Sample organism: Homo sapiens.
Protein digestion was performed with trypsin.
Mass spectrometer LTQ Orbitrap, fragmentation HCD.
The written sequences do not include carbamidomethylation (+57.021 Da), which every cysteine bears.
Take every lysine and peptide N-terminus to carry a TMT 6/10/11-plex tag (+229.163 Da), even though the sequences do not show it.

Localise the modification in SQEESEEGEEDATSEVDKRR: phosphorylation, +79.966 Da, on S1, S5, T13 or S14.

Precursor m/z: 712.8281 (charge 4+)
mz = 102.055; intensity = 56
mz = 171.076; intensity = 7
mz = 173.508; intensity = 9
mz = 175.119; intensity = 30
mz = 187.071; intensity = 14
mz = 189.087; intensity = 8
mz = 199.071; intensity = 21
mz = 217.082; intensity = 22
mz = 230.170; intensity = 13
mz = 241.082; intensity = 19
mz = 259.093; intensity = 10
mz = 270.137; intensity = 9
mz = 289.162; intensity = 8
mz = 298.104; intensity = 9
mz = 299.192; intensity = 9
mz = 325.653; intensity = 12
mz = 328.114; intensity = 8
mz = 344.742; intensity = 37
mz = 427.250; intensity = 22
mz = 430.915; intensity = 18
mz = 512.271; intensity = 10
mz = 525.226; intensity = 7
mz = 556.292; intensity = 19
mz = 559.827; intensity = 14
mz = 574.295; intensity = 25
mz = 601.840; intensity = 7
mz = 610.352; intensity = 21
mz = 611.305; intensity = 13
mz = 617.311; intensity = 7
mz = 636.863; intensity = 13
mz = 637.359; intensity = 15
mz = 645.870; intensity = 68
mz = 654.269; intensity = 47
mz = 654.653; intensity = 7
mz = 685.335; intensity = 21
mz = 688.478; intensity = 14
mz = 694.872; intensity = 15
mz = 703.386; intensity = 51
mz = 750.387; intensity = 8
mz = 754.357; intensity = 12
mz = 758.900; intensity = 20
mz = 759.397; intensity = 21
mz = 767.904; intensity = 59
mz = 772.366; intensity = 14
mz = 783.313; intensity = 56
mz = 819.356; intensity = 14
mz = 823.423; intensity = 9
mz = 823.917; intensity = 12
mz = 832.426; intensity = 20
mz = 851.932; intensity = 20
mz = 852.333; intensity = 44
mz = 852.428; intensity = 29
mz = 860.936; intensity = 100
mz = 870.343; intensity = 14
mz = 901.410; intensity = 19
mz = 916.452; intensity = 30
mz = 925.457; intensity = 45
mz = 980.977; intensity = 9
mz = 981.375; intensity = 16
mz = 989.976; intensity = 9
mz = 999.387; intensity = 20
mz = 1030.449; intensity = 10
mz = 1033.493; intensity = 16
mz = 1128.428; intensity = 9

Looking at b3 at 654.269, b4 at 783.313 and y16^2 at 1033.493, the match is with S1, not with S5. Localization to S1 is in line with y9^2 at 645.870, y11^2 at 767.904 and y13^2 at 860.936; localization to T13 is not. The ions y9^2 at 645.870, y11^2 at 767.904 and y13^2 at 860.936 fit S1 and not S14. The modification is placed on S1, which gives S(ph)QEESEEGEEDATSEVDKRR.

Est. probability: 0.99
Labelled peaks: 860.936 = y13^2, 645.870 = y9^2, 767.904 = y11^2, 783.313 = b4, 102.055 = immonium E, 703.386 = y10^2, 654.269 = b3, 925.457 = y14^2, 852.333 = b5-H2O, 344.742 = y3^2, 175.119 = y1, 916.452 = y14-H2O^2, 852.428 = y13-NH3^2, 574.295 = y13^3, 427.250 = b2-H3PO4, 217.082 = int. ES, 199.071 = int. ES-H2O, 685.335 = b4-H3PO4, 610.352 = y8^2, 759.397 = y11-NH3^2, 999.387 = b6, 851.932 = y13-H2O^2, 758.900 = y11-H2O^2, 832.426 = y12^2, 241.082 = int. EE-H2O, 901.410 = b6-H3PO4, 556.292 = b3-H3PO4, 430.915 = y9^3, 981.375 = b6-H2O, 1033.493 = y16^2, 637.359 = y9-NH3^2, 694.872 = y10-NH3^2, 559.827 = y7^2, 187.071 = int. EG, 870.343 = b5, 772.366 = b5-H3PO4, 688.478 = y3, 230.170 = tag ion, 636.863 = y9-H2O^2, 823.917 = y12-NH3^2, 1030.449 = b7-H3PO4, 259.093 = int. EE, 512.271 = y11^3, 980.977 = y15-H2O^2, 823.423 = y12-H2O^2, 989.976 = y15^2, 1128.428 = b7, 189.087 = int. TS, 171.076 = int. TS-H2O, 601.840 = y8-NH3^2, 525.226 = b2, 617.311 = y14^3